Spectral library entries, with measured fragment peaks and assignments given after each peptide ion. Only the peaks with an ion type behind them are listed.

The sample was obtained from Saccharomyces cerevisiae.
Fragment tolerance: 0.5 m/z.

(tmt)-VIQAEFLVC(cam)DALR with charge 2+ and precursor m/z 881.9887
301.24 14 a1
329.19 37 b1
359.19 36 y3
414.29 6 a2
442.34 32 b2
474.13 4 y4
542.37 5 a3
570.35 36 b3
617.25 5 y5-NH3
634.25 16 y5
641.42 19 b4
733.39 21 y6
742.40 7 a5
770.52 52 b5
846.39 20 y7
873.40 31 prec-H2O^2
917.52 36 b6
993.58 44 y8
1030.64 42 b7
1122.79 38 y9
1129.70 38 b8
1193.80 53 y10
1289.79 6 b9
1303.55 13 y11-H2O
1304.59 14 y11-NH3
1321.57 42 y11
1322.52 8 y11 13C
1404.71 57 b10
1434.99 100 y12
1475.73 10 b11
1588.81 10 b12
How sure: 99%

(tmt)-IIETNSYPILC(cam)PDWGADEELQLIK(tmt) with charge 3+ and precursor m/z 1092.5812
376.21 79 y1
377.33 14 y1 13C
489.33 45 y2
490.30 13 y2 13C
602.46 31 y3
603.46 10 y3 13C
658.34 13 a4
730.53 26 y4
767.37 12 b11^2
843.58 18 y5
844.63 11 y5 13C
887.60 11 b6
952.25 55 y14^2
966.73 15 b14^2
1008.38 12 y15^2
1032.57 25 b7-H2O
1033.60 11 b7-H2O 13C
1050.59 100 b7
1056.18 10 y16-H2O^2
1114.06 54 y17^2
1195.35 12 y18^2
1216.74 17 y8
1260.61 35 b9
1274.05 13 b20^2
1344.65 24 y10
1373.72 48 b10
1533.78 45 b11
1742.86 28 y13
How sure: 99%